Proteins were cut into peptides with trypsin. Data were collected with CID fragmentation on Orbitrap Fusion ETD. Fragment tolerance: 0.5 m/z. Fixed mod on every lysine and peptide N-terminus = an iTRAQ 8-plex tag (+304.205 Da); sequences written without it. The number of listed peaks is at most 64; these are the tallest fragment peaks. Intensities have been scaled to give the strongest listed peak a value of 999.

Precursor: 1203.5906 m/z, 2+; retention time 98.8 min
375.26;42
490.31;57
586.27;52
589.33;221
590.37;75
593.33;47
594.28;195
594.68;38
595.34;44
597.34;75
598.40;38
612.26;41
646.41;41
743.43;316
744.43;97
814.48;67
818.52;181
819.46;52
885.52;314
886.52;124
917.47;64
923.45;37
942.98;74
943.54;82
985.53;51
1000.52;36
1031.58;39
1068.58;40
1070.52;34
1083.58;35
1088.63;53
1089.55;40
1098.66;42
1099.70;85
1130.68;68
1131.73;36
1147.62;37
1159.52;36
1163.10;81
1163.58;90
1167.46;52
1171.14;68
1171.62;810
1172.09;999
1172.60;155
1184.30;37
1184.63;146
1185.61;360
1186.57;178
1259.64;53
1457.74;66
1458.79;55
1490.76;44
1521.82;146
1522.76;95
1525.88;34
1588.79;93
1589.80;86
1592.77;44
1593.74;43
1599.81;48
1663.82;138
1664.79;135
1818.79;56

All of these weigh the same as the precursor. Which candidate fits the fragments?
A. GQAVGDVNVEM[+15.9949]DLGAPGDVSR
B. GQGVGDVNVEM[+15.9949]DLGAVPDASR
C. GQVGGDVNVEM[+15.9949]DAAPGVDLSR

Option: C; peptide: GQVGGDVNVEM[+15.9949]DAAPGVDLSR.

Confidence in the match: almost certain, 99%
Interpreted peaks:
  743.43 y(7)+
  885.52 y(9)+
  589.33 y(5)+ or b(3)+
  818.52 b(6)+
  1521.82 b(12)+
  1663.82 b(14)+
  1664.79 b(14)+ 13C
  886.52 y(9)+ 13C
  744.43 y(7)+ 13C
  1522.76 b(12)+ 13C
  1588.79 y(15)+
  1589.80 y(15)+ 13C
  1130.68 b(9)+
  814.48 y(8)+
  917.47 b(7)+
  1259.64 b(10)+
  819.46 b(6)+ 13C
  1592.77 b(13)+
  1593.74 b(13)+ 13C
  375.26 y(3)+
  1031.58 b(8)+
  1147.62 y(11)+
  1131.73 b(9)+ 13C
  1000.52 y(10)+